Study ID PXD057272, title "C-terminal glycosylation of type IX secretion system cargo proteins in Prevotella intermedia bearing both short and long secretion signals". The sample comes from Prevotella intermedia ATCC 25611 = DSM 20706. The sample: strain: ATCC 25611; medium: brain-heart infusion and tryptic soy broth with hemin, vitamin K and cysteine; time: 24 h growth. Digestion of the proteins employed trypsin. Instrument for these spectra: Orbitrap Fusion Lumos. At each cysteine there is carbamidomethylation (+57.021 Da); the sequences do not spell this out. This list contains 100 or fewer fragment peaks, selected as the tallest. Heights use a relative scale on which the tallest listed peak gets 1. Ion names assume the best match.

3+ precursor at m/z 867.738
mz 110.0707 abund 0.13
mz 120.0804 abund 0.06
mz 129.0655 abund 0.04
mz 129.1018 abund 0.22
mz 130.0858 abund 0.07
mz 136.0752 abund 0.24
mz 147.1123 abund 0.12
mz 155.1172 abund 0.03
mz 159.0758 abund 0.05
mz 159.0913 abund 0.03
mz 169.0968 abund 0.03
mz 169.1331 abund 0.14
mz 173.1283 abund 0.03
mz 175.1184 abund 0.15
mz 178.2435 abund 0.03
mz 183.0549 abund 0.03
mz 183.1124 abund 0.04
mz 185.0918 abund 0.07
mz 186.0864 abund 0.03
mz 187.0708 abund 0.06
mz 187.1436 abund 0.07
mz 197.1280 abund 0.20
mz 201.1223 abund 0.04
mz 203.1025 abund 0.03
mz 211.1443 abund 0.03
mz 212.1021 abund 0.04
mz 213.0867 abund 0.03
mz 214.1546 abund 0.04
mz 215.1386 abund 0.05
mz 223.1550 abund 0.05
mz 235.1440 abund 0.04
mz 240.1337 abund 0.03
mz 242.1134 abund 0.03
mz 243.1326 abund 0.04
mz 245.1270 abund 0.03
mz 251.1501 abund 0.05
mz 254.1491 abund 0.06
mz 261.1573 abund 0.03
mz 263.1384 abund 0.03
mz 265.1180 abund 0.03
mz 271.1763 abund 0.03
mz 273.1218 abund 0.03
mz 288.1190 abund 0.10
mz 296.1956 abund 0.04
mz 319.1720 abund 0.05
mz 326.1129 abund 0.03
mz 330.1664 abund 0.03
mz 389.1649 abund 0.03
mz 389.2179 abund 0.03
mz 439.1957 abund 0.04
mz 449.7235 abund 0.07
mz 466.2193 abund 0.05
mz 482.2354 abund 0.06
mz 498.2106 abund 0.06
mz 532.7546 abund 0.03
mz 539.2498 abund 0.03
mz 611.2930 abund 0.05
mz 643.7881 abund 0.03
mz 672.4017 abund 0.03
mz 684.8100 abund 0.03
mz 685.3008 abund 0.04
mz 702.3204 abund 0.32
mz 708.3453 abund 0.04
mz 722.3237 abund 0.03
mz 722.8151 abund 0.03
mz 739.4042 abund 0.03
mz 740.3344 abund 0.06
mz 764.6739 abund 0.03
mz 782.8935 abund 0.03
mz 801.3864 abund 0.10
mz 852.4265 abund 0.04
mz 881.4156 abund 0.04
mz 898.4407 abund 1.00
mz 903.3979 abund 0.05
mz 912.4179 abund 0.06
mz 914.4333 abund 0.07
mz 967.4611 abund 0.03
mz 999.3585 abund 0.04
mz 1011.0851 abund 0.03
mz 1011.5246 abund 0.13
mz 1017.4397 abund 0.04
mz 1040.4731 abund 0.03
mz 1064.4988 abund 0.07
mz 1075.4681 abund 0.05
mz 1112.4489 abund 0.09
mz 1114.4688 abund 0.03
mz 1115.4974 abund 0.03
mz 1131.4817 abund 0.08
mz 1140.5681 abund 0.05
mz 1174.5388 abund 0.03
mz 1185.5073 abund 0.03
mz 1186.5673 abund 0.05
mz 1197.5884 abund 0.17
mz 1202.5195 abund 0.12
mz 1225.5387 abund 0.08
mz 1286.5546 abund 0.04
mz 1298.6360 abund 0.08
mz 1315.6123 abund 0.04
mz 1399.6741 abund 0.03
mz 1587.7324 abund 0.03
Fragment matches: 175.12: y1 | 319.17: y3 | 482.24: y4 | 702.32: y6 | 801.39: y7 | 898.44: y8 | 449.72: y8 2+ | 1011.52: y9 | 1140.57: y10 | 1197.59: y11 | 1298.64: y12 | 1399.67: y13 | 498.21: b4 | 611.29: b5 | 740.33: b6 | 903.40: b7 | 1017.44: b8 | 1131.48: b10 | 1202.52: b11 | 245.13: y2-NH3 | 881.42: y8-NH3 | 722.32: b6-H2O | 722.82: b14-NH3 2+ | 129.07: internal-GA | 159.08: internal-TG | 169.13: internal-PV-CO | 185.09: internal-TT-H2O | 186.09: internal-GGA | 187.07: internal-GE | 197.13: internal-PV | 203.10: internal-TT | 211.14: internal-LP | 215.14: internal-IE-CO | 223.16: internal-HI-CO | 243.13: internal-IE | 251.15: internal-HI | 254.15: internal-PVG | 288.12: internal-TGE | 389.16: internal-TTGE | 110.07: H immonium | 136.08: Y immonium | 159.09: W immonium
Match: W(diox)AAHIEYNGGATTGELPVGYYGSR
How sure: moderate
Observed mass: 2600.192 Da